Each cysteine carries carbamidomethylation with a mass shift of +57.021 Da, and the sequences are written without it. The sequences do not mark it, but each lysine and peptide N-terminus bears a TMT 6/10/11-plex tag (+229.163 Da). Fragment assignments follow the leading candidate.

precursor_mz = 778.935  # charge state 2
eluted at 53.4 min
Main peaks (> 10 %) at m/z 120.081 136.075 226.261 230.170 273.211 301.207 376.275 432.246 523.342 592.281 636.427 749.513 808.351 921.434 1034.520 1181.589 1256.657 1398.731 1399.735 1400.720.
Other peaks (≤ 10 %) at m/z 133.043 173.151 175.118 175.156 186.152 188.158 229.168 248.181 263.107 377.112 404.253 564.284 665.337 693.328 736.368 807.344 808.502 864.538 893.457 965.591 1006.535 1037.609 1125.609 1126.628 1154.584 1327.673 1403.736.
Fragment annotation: y1+ +K 376.28, y2+ +F 523.34, y3+ +L 636.43, y4+ +I 749.51, y5+ +D 864.54, y6+ +T 965.59, y7+ +C 1125.61, y8+ +M 1256.66, b1+ +A 301.21, b2+ +M 432.25, b3+ +C 592.28, b4+ +T 693.33, b5+ +D 808.35, b6+ +I 921.43, b7+ +L 1034.52, b8+ +F 1181.59, a1+ 273.21, a2+ 404.25, a3+ 564.28, CTD internal 377.11, imm(F) 120.08, imm(C(cam)) 133.04, cleaved tag 230.17
Peptide call: AMCTDILFK
Probability: 99%
PTMs: only the fixed ones | Formula: C64[13C]8H119N13[15N]2O18S2 | Cleavages seen: 8 of 8 | Protein: 1-phosphatidylinositol 4,5-bisphosphate phosphodiesterase beta-4 (PLCB4, Q15147) | Residues: 378-386 | Observed mass: 1555.855 Da

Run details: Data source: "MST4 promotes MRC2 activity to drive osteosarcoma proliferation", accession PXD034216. In terms of species, the sample is from Homo sapiens. The peptides result from digestion with trypsin. Spectra were acquired by HCD fragmentation; the instrument was Orbitrap Fusion.